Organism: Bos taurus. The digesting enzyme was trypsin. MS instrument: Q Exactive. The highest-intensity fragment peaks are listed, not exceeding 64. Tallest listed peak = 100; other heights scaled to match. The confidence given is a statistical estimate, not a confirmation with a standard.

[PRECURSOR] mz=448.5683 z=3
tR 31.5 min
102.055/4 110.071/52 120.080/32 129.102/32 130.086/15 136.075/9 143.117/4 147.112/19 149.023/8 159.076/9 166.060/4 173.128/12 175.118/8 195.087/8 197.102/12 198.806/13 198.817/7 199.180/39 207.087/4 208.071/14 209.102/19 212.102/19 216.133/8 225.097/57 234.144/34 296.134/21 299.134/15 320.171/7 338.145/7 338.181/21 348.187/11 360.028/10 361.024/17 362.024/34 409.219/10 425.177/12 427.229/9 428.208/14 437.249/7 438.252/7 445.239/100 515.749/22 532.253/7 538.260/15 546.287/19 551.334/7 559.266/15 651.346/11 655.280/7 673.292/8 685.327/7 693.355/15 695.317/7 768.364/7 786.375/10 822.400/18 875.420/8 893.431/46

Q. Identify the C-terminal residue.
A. K (lysine).

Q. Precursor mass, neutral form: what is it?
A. 1342.683 Da, found by subtracting 1.00728 from the m/z and multiplying the difference by 3.

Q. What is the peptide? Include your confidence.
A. LLSHAEFTPNSK (prob. 0.99)

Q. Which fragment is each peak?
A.
445.239  y4
225.097  internal SH
110.071  imm H
893.431  y8
199.180  a2
234.144  y2
129.102  y1-18
120.080  imm F
515.749  y9(2+)
296.134  internal SHA
338.181  internal LSH
212.102  internal PN
209.102  internal HA
147.112  y1
546.287  y5
822.400  y7
559.266  y10(2+)
130.086  y1-17
299.134  internal PNS
693.355  y6
428.208  y4-17
197.102  internal SH-28
425.177  internal SHAE
651.346  b6
348.187  y3
409.219  internal LSHA
427.229  y4-18
216.133  y2-18
875.420  y8-18
320.171  internal LSH-18
338.145  internal HAE
102.055  imm E
207.087  internal SH-18

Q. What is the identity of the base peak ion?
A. At m/z 445.239 the ion is y4, which denotes the last 4 residues (PNSK), charge 1+.

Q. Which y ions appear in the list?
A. y1, y2, y3, y4, y5, y6, y7, y8, y9 and y10.